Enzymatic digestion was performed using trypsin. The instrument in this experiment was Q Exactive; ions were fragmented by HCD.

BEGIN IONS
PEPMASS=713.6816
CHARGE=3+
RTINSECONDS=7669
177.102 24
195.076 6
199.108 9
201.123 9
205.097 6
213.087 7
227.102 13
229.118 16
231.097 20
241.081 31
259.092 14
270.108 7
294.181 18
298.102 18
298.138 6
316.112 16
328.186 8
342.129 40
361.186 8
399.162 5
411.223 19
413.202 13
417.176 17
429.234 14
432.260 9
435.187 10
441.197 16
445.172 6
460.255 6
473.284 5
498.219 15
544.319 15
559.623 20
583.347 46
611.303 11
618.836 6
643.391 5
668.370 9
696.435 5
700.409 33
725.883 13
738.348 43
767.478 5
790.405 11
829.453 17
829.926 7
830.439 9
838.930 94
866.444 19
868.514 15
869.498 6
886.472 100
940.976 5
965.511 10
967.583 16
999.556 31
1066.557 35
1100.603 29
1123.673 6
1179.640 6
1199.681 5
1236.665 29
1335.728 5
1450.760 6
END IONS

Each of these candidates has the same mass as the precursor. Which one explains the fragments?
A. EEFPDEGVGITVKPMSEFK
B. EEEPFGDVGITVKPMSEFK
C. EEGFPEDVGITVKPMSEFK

C: EEGFPEDVGITVKPMSEFK. Matches (b and y ions) = 12 for A, 14 for B and 17 for C.

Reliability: 99%
What each peak is:
231.10,a2
241.08,b2-H2O
259.09,b2
294.18,y2
298.10,b3-H2O
316.11,b3
342.13,int. PED
441.20,int. PEDV
445.17,b4-H2O
498.22,int. PEDVG
611.30,int. PEDVGI
618.84,y11++
668.37,y12++
725.88,y13++
738.35,y6
790.41,y14++
829.93,y15-H2O++
838.93,y15++
866.44,y7
940.98,y17++
965.51,y8
1066.56,y9
1179.64,y10
1236.67,y11
1335.73,y12
1450.76,y13
Another precursor seems to contribute: IDVTLGEGVANALR, 2+, precursor 714.40. Ions: b2 229.12, b3 328.19, b4 429.23, y4 473.28, y5 544.32, y6 643.39, y7 700.41, y8 829.45, y9 886.47, y10 999.56, y11 1100.60